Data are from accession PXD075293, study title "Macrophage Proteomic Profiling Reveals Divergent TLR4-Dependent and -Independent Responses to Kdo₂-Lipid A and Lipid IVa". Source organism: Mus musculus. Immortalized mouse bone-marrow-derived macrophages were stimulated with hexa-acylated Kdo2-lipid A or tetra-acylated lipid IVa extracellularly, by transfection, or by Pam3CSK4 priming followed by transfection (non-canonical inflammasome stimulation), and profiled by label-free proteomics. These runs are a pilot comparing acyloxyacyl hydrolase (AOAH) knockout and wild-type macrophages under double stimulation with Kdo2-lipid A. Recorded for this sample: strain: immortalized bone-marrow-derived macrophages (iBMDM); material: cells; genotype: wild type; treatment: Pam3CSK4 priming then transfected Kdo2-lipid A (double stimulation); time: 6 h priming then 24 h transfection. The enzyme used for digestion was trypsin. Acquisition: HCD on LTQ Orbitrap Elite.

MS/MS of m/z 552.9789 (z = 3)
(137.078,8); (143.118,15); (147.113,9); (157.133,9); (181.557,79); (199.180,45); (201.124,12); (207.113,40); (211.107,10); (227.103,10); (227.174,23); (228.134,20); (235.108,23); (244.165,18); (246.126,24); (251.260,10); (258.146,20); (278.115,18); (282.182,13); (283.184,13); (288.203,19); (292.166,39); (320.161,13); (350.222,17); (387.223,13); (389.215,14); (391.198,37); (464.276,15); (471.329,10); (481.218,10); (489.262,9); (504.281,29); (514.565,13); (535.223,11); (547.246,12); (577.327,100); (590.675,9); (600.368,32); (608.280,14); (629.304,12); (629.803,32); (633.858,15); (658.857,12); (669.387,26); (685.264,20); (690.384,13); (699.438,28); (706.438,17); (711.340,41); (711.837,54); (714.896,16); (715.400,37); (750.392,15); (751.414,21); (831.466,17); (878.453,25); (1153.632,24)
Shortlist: {"[Carbamidomethyl]-VYALPEDLVEVKPK": "70%"}
Peak identities:
y1	147.113
y2	244.165
int. ALP	282.182
a2	292.166
b2	320.161
y6++	350.222
b3	391.198
y8++	464.276
y4	471.329
b4	504.281
y10++	577.327
y5	600.368
y12++	669.387
y6	699.438
y10	1153.632